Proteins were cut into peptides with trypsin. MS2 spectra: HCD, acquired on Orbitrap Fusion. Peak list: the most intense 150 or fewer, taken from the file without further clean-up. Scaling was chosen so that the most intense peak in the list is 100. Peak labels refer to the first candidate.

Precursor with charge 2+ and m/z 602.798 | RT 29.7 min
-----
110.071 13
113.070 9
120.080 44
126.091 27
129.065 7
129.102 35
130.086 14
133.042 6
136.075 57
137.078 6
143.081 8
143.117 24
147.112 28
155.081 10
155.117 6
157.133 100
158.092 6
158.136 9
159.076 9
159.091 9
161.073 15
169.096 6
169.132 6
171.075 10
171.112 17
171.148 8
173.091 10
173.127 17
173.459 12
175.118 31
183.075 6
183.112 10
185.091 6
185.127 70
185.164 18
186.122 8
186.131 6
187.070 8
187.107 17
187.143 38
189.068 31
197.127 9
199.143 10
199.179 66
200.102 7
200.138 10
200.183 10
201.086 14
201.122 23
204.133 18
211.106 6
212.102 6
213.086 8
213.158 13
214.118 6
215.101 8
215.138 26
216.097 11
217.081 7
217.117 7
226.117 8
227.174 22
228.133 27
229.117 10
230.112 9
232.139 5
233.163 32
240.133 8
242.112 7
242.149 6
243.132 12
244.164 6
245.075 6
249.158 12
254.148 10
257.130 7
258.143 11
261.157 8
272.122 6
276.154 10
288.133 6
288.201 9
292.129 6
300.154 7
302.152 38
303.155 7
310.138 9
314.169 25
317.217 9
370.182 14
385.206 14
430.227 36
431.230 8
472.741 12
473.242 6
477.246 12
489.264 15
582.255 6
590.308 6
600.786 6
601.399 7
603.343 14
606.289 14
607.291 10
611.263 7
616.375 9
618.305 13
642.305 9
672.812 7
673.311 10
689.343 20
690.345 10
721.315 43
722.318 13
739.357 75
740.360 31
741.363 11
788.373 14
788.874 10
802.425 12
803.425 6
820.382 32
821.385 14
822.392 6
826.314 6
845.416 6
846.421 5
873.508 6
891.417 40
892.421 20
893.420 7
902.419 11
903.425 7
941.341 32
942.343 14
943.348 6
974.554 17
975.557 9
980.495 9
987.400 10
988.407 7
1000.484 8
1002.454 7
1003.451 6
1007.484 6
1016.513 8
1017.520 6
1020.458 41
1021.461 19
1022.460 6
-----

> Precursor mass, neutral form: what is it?
Using (m/z − 1.00728) × 2, the mass is 1203.581 Da.

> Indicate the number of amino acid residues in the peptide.
Number of residues: 11.

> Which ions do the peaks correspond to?
y1 at 147.112, y2 at 204.133, y3 at 317.217, y4 at 477.246, y5 at 606.289, y6 at 721.315, y7 at 820.382, y8 at 891.417, y9 at 1020.458, b2 at 185.127, b3 at 314.169, b4 at 385.206, y1-H2O at 129.102, y1-NH3 at 130.086, y2-H2O at 186.122, y2-NH3 at 187.107, y9-H2O at 1002.454, a2 at 157.133, int EAV at 300.154, immonium C(cam) at 133.042, a2 13C at 158.136, b2 13C at 186.131, y5 13C at 607.291, y6 13C at 722.318, y7 13C at 821.385, y7 13C2 at 822.392, y8 13C at 892.421, y8 13C2 at 893.420, y9-H2O 13C at 1003.451, y9 13C at 1021.461, y9 13C2 at 1022.460

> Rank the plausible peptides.
ALEAVDEC(cam)LGK [0.99]